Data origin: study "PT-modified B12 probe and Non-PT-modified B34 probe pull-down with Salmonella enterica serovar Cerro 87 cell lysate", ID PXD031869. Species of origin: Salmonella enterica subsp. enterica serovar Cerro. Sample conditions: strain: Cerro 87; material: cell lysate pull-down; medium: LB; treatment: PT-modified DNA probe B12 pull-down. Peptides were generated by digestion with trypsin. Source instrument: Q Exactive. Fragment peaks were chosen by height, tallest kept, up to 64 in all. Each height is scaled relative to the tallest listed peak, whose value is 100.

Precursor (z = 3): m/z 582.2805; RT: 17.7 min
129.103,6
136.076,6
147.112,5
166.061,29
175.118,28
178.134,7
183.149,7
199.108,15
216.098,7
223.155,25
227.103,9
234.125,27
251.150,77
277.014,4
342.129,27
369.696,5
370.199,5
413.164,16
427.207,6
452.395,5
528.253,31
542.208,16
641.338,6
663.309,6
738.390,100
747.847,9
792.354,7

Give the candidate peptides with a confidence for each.
* LHPEDAESQPLTHDR 99%

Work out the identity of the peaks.
y1	175.118
internal PE-CO	199.108
internal SQ	216.098
a2	223.155
internal PE	227.103
b2	251.150
internal PED	342.129
y6 2+	369.696
internal PEDA	413.164
y3	427.207
y4	528.253
internal PEDAE	542.208
y5	641.338
b6	663.309
y6	738.390
y13 2+	747.847
b7	792.354

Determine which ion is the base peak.
That's y6 at m/z 738.390, in other words the last 6 residues (PLTHDR), charge 1+.

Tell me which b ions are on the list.
b2, b6 and b7.

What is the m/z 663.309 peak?
You are looking at b6 at m/z 663.309, which corresponds to the first 6 residues (LHPEDA), charge 1+.